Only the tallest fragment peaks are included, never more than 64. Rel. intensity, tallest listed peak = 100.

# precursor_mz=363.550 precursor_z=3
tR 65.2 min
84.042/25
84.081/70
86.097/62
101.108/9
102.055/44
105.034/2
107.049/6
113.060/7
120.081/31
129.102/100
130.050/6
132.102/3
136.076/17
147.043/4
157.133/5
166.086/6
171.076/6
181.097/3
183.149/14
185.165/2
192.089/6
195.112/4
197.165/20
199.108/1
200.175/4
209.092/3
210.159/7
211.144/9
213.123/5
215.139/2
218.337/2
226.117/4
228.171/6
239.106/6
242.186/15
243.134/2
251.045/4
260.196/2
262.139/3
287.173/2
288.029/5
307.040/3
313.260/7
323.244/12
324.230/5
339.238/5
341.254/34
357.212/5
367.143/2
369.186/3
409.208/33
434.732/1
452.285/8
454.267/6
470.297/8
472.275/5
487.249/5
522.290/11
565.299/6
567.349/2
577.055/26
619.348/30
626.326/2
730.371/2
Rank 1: KVIEPLKDF
Certainty: 99%
Modifications: none
Chemical formula: C52H85N11O14
Calculated monoisotopic mass: 1087.6277 Da
Explained intensity: 55%
Backbone bonds with an ion: 6 of 8
From protein: GMP synthase [glutamine-hydrolyzing] (GMPS, P49915)
Protein's organism: Homo sapiens
Neutral mass: 1087.628 Da
Order not fixed by the main ion series: K1-V2, K7-D8
Peak annotations:
- immonium K-NH3, 84.081
- immonium L/I, 86.097
- a(1), 101.108
- immonium E, 102.055
- immonium F, 120.081
- y(1), 166.086
- a(2), 200.175
- b(2)-H2O, 210.159
- b(2)-NH3, 211.144
- b(2), 228.171
- a(3), 313.260
- b(3)-H2O, 323.244
- b(3)-NH3, 324.230
- PLK internal, 339.238
- b(3), 341.254
- LKD internal, 357.212
- y(3), 409.208
- b(4)-H2O, 452.285
- PLKD internal, 454.267
- b(4), 470.297
- y(4), 522.290
- b(5), 567.349
- y(5), 619.348
- y(6)-H2O, 730.371

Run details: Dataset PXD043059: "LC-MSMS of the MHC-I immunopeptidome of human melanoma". The sample originates from Homo sapiens. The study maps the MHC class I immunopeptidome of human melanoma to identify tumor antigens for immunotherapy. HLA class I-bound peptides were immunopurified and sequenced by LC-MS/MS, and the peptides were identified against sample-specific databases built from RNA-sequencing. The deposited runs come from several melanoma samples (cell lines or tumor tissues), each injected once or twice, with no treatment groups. Experimental condition: extract: MHC class I immunoprecipitated peptides. No digest: the peptides were measured without adding a protease. Acquisition was done on orbitrap.